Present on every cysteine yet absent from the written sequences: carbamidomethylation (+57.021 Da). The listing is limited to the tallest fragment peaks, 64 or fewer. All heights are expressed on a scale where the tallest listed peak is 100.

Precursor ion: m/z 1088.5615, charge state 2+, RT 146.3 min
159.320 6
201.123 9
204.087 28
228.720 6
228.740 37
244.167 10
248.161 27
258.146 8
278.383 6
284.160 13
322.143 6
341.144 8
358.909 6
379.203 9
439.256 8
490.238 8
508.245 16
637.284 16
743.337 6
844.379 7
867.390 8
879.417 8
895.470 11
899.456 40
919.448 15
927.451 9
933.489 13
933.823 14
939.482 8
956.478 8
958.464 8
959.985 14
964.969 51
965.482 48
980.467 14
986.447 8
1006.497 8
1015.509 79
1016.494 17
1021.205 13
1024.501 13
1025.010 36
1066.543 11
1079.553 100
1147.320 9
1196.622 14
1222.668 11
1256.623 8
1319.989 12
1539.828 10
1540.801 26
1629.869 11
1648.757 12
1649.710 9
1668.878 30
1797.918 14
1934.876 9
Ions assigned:
y2 +TK	248.161
y3 +M	379.203
y4 +E	508.245
y5 +E	637.284
y7 +LE	879.417
y8 +T	980.467
y14	1629.869
y15^2 +C	895.470
y16^2 +E	959.985
y17^2 +E	1024.501
b2 +KE	258.146
b13	1539.828
b14 +E	1668.878
b15 +E	1797.918
b15^2	899.456
b16^2 +M	964.969
b17^2 +T	1015.509
y4-H2O	490.238
b9-NH3	1066.543
b16-NH3^2	956.478
b17-H2O^2	1006.497
p-H2O^2	1079.553
Proposed peptides:
1. KEECPAVRLITLEEEMTK (prob. 90%)
Error: +7.8 ppm
Bond coverage: 11 of 17
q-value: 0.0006
Protein match: Protein disulfide-isomerase (P4hb, P09103)
Order taken from the database: P5-I10, L12-E13

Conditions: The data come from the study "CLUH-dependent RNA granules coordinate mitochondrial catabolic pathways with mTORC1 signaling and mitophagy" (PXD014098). Sample from Mus musculus. Sample conditions: material: primary hepatocytes; genotype: liver-specific Cluh knockout. Protease for the digest: trypsin. For these measurements the instrument was Q Exactive and fragmentation was done by HCD.